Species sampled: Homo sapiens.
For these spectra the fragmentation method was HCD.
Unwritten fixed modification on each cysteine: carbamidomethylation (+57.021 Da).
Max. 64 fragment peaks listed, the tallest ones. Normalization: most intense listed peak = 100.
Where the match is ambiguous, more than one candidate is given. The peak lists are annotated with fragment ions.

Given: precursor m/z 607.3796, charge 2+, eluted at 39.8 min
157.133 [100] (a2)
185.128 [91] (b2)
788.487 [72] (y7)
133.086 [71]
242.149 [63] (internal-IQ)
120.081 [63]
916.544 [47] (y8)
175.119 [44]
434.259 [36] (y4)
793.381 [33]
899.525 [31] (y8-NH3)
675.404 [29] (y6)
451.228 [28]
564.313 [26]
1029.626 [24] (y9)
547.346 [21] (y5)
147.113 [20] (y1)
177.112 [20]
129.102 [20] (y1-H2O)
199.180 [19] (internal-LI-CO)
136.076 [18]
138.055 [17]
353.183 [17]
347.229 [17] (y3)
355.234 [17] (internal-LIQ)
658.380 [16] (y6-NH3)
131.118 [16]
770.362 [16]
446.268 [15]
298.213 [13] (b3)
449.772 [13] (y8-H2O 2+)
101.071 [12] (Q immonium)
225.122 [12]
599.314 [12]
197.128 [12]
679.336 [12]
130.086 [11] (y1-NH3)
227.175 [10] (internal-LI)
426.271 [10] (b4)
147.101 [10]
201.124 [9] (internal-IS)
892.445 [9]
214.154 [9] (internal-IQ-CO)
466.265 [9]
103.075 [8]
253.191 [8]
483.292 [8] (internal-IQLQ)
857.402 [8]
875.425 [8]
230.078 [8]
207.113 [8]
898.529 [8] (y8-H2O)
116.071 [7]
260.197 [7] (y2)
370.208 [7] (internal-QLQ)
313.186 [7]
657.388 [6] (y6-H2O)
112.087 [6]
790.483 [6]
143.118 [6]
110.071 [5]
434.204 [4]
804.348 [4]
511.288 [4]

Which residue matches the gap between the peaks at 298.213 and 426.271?
A residue mass of 128.059, that of glutamine (Q), matches the observed gap of 128.058.

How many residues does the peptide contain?
Number of residues: 11.

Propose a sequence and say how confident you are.
ALIQLQISSIK
Est. probability: 0.99

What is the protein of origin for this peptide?
Omega-amidase NIT2 (NIT2, Q9NQR4), residues 7 to 17.

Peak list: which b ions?
b2, b3 and b4.

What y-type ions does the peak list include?
y1, y2, y3, y4, y5, y6, y7, y8 and y9.

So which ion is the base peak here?
It is a2 at m/z 157.133: the first 2 residues (AL), charge 1+, minus CO.